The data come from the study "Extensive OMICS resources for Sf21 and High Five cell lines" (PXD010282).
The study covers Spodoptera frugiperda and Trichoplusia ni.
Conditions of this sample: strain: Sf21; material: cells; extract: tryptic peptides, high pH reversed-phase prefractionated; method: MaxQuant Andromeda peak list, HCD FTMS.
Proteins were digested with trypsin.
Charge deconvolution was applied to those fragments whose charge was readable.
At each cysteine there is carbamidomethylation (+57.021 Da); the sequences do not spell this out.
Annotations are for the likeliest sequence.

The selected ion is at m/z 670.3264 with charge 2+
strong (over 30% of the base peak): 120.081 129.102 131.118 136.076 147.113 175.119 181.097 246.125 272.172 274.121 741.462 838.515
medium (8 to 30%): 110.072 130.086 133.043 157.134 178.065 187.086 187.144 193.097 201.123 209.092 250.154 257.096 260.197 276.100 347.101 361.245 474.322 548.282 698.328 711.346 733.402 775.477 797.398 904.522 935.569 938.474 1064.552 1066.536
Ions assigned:
175.12 y(1) +R
272.17 y(2) +P
548.28 y(4) +FE
711.35 y(5) +Y
938.47 y(7) +NL
1066.54 y(8) +Q
274.12 b(2) +SW
246.13 a(2)
120.08 Imm-F
136.08 Imm-Y
ID: SWQNLYFEPR, probability 99%
Modifications: none
Chemical formula: C63H86N16O17
Theoretical neutral mass: 1338.6357 Da
Share of listed intensity explained: 30%
Bonds covered: 6 of 9
Measured neutral mass: 1338.638 Da
Stretches of unproven order: S1-W2, N4-L5, F7-E8